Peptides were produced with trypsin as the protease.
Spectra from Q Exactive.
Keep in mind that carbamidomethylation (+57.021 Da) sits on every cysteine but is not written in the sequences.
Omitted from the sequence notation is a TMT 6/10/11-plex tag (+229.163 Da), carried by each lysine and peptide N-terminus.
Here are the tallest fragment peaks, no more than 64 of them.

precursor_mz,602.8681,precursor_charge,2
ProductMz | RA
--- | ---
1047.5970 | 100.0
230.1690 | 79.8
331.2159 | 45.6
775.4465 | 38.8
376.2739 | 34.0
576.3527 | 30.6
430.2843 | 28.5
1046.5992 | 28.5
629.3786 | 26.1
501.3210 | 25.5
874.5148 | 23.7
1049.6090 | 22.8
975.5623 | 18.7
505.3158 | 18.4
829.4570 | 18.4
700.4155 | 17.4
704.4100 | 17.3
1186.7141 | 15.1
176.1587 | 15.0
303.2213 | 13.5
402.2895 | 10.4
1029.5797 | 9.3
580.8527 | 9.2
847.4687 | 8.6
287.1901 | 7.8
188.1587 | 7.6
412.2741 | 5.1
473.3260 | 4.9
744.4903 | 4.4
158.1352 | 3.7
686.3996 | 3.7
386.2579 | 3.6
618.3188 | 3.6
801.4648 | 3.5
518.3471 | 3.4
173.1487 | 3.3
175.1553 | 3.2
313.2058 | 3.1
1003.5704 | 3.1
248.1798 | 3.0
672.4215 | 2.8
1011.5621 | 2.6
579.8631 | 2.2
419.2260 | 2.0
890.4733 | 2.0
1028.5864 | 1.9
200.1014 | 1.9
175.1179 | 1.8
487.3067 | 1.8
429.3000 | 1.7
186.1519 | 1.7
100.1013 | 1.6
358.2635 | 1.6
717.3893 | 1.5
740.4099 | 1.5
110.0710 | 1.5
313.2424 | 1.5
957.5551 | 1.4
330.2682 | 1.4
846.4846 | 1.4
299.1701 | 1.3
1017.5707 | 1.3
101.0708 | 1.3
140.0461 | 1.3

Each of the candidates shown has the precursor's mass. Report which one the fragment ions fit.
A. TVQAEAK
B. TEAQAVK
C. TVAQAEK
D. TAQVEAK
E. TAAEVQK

Selected: C, TVAQAEK. Matched b and y fragment ions: 8 for A, 4 for B, 12 for C, 6 for D and 4 for E.

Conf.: 0.99
Identified fragments:
230.1690 → tag ion
331.2159 → b1
775.4465 → y5
376.2739 → y1
576.3527 → y3
430.2843 → b2
629.3786 → b4
501.3210 → b3
874.5148 → y6
505.3158 → y2
829.4570 → b6
700.4155 → b5
704.4100 → y4
303.2213 → a1
402.2895 → a2
412.2741 → b2-H2O
473.3260 → a3
686.3996 → y4-H2O
801.4648 → a6
672.4215 → a5
200.1014 → internal AQ
487.3067 → y2-H2O
358.2635 → y1-H2O
299.1701 → internal VAQ
101.0708 → imm Q